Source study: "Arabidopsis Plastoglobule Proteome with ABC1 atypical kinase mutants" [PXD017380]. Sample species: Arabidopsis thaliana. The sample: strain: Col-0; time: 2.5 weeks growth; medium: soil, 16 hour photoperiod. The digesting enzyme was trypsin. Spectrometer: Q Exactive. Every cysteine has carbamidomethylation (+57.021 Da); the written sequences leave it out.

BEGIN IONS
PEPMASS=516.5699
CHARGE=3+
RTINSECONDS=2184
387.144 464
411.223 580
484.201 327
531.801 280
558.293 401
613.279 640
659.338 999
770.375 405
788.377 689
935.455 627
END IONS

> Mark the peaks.
411.223 y3 +YTK, 558.293 y4 +F, 659.338 y5 +T, 788.377 y6 +E, 935.455 y7 +F, 387.144 b4, 484.201 b5 +P, 770.375 y6-H2O

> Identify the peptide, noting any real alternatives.
AAEDPEFETFYTK (high, 99%)

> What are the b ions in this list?
b4 and b5.